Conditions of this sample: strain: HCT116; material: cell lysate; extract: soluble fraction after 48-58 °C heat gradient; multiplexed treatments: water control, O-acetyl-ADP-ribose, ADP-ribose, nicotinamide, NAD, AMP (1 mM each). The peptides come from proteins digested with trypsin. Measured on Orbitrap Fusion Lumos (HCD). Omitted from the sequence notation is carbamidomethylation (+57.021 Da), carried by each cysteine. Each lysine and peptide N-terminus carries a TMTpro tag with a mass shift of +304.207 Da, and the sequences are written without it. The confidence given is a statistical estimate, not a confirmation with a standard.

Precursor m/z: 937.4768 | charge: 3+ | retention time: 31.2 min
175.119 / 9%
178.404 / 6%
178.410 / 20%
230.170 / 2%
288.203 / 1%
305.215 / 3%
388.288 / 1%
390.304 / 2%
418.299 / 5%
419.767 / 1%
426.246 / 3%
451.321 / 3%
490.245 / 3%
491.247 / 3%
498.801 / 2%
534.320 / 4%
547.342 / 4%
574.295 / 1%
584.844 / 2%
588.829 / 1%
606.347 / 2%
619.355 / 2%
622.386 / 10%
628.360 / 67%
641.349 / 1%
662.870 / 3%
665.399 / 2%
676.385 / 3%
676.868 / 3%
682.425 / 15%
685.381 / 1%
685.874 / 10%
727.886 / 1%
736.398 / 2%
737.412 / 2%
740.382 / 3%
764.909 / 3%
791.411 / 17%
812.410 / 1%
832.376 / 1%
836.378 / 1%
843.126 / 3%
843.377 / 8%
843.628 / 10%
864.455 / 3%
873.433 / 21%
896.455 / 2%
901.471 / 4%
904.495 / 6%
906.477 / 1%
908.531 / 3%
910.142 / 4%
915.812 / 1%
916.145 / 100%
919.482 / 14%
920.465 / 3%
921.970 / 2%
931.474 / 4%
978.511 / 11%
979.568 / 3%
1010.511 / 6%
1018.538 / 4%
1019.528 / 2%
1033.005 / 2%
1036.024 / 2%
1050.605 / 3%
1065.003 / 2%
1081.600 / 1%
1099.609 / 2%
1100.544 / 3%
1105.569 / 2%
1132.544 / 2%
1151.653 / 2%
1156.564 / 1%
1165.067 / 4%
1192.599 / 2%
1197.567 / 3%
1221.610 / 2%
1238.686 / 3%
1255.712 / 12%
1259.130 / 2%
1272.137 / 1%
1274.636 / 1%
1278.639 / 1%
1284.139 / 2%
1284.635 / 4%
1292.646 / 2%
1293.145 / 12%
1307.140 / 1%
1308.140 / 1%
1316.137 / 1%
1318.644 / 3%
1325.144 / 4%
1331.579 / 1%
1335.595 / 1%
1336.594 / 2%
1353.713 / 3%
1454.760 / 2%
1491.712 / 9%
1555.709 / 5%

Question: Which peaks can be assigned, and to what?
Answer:
175.119 → y1 +R
288.203 → y2 +L
682.425 → y6
419.767 → y7++ +R
498.801 → y9++ +AS
534.320 → y10++ +A
584.844 → y11++ +T
1255.712 → y12 +S
628.360 → y12++
685.874 → y13++ +N[+0.9840]
736.398 → y14++ +T
1010.511 → y19++
1132.544 → y21++ +ED
418.299 → b1 +L
547.342 → b2 +E
676.385 → b3 +E
791.411 → b4 +D
904.495 → b5 +I
1018.538 → b6 +N
1105.569 → b7 +S
1192.599 → b8 +S
1555.709 → b11 +M[+15.9949]TN[+0.9840]
1065.003 → b17++
665.399 → y6-NH3
908.531 → y8-NH3
979.568 → y9-NH3
1050.605 → y10-NH3
1151.653 → y11-NH3
1238.686 → y12-NH3
619.355 → y12-H2O++
1353.713 → y13-NH3
676.868 → y13-H2O++
1454.760 → y14-NH3
727.886 → y14-NH3++
978.511 → y19-CH4SO++
1100.544 → y21-CH4SO++
1491.712 → b11-CH4SO
390.304 → a1
916.145 → precursor-CH4SO+++
931.474 → precursor-H2O+++
305.215 → whole tag

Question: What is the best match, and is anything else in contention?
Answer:
- LEEDINSSM[+15.9949]TN[+0.9840]STAASRPPVTLR	high, 99%

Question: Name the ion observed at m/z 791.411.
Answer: Peak at m/z 791.411, assigned b4: the first 4 residues (LEED), charge 1+.

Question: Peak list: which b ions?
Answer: b1, b2, b3, b4, b5, b6, b7, b8, b11 and b17.